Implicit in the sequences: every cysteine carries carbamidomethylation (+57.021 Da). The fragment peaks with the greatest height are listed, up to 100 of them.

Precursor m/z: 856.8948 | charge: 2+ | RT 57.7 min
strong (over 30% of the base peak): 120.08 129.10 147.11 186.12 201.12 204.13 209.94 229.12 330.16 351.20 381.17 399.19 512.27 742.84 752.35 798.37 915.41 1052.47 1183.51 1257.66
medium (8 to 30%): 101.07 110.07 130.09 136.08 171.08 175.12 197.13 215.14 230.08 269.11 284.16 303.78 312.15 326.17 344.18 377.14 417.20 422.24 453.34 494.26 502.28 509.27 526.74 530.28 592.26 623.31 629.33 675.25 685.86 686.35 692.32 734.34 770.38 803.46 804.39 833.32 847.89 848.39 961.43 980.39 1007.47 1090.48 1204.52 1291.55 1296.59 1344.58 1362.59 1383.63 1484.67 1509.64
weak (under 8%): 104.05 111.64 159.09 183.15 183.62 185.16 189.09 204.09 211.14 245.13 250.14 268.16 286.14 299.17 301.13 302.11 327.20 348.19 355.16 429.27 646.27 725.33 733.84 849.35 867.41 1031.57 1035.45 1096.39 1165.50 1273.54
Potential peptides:
- DLTSIMHYENSAFGK - secure
Mods: none
Molecular formula: C75H113N19O25S
Share of listed intensity explained: 73%
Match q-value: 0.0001
Protein match: Metalloendopeptidase (LOC116290089, A0A6P8HBG8)
Position in protein: 232-246
Fragment matches: 204.13 y2, 201.12 a2, 1052.47 y9, 1183.51 y10, 399.19 b4-H2O, 915.41 y8, 351.20 y3, 229.12 b2, 120.08 immonium F, 129.10 y1-H2O, 512.27 b5-H2O, 742.84 y13 2+, 147.11 y1, 752.35 y7, 798.37 b7, 330.16 b3, 186.12 y2-H2O, 110.07 immonium H, 312.15 b3-H2O, 1383.63 y12, 1344.58 b12-H2O, 130.09 y1-NH3, 848.39 p-NH3 2+, 417.20 b4, 847.89 p-H2O 2+, 961.43 b8, 1362.59 b12, 623.31 y6, 197.13 int. LT-H2O, 1090.48 b9, 136.08 immonium Y, 526.74 y9 2+, 215.14 int. LT, 692.32 y12 2+, 422.24 y4, 509.27 y5, 1296.59 y11, 592.26 y10 2+, 1291.55 b11, 530.28 b5, 171.08 int. TS-H2O, 269.11 int. MH, 770.38 a7, 502.28 a5, 734.34 y7-H2O, 1484.67 y13, 1204.52 b10, 301.13 int. HY, 1165.50 y10-H2O, 733.84 y13-H2O 2+, 1273.54 b11-H2O, 1035.45 y9-NH3, 104.05 immonium M, 189.09 int. TS

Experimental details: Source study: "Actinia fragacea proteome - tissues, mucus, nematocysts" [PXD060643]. Sampled organism(s): Actinia fragacea. Sample details: extract: SDT buffer protein extract, trypsin digest. Cleaved with trypsin. Instrument: Q Exactive HF; fragmentation: HCD.